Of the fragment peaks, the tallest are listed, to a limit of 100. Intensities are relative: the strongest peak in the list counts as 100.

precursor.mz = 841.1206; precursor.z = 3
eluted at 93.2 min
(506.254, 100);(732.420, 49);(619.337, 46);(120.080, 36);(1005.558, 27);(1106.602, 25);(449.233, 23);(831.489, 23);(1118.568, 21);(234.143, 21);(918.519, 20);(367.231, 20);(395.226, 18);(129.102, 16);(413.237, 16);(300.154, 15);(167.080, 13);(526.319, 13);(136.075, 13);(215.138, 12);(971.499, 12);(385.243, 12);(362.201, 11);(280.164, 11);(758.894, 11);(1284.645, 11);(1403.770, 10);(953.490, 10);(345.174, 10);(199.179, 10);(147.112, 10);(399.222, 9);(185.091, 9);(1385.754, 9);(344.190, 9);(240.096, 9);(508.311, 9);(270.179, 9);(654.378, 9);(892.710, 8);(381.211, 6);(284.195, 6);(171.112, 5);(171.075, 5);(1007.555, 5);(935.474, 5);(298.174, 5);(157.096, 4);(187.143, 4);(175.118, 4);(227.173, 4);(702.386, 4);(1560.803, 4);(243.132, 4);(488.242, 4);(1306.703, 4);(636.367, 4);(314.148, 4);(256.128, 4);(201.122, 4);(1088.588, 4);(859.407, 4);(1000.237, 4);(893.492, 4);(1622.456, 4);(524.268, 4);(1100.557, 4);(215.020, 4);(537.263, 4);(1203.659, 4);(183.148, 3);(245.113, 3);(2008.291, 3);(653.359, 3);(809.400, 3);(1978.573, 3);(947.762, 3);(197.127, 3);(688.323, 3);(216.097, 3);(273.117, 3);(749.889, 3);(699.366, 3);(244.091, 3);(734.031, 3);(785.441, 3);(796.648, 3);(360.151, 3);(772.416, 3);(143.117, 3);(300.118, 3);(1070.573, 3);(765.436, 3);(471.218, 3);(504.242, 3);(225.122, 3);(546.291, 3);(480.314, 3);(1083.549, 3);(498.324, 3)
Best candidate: ELGLIQSTEFPSITSSVILGSQSK, 99%
Formula: C111H185N27O39
Monoisotopic mass: 2520.3323 Da
Precursor mass error: +3.0 ppm
Share of listed intensity explained: 77%
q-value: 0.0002
Observed mass: 2520.340 Da
Fragment annotation: y5 at 506.254, y7 at 732.420, y6 at 619.337, imm F at 120.080, y10 at 1005.558, y11 at 1106.602, y4 at 449.233, y8 at 831.489, b10 at 1118.568, y2 at 234.143, y9 at 918.519, b4-H2O at 395.226, y1-H2O at 129.102, b4 at 413.237, b3 at 300.154, int(PS-H2O) at 167.080, b5 at 526.319, a2 at 215.138, b9 at 971.499, a4 at 385.243, y3 at 362.201, int(PSI-H2O) at 280.164, b12-H2O at 1284.645, y14 at 1403.770, b9-H2O at 953.490, y3-NH3 at 345.174, int(LI-CO) at 199.179, y1 at 147.112, int(PSIT) at 399.222, int(PS) at 185.091, y14-H2O at 1385.754, y3-H2O at 344.190, b5-H2O at 508.311, b6 at 654.378, int(LGL) at 284.195, int(LG) at 171.112, int(PSI) at 298.174, int(PS-CO) at 157.096, int(LI) at 227.173, y14++ at 702.386, b2 at 243.132, y5-H2O at 488.242, y13 at 1306.703, b6-H2O at 636.367, int(SI) at 201.122, y11-H2O at 1088.588, b10-H2O at 1100.557, int(QS) at 216.097, int(GSQ) at 273.117, int(GSQS) at 360.151, int(LG-CO) at 143.117, y4++ at 225.122, a5 at 498.324

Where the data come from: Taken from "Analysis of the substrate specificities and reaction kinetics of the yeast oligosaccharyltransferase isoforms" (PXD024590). Sample: Saccharomyces cerevisiae. The study compares the two isoforms of the yeast oligosaccharyltransferase complex, containing either Ost3p or Ost6p, purified from engineered strains that express only one isoform. Mass spectrometry of the purified complexes measured glycosylation site occupancy (after EndoH treatment) and site-specific glycan profiles on the complex glycoproteins Stt3p, Wbp1p and Ost1p. Kinetic assays with synthetic peptides and lipid-linked oligosaccharides were done separately by UPLC. Immunopurified OST complexes (Ost4-1D4 tag) digested by FASP with trypsin; for site occupancy, peptides deglycosylated with EndoH; C18 ZipTip desalting; nanoLC C18 on Q Exactive, HCD data-dependent MS/MS (400–2000 m/z for occupancy, 800–2000 m/z for glycoprofiling). Experimental condition: strain: BY4742 derivative; material: purified oligosaccharyltransferase complex; genotype: OST3 complex only (ost6 deletion, OST3 overexpression, OST4-1D4 tag); extract: tryptic peptides, EndoH deglycosylated. Protein digestion was performed with trypsin. The fragmentation method was HCD, and the measurements were made on Q Exactive.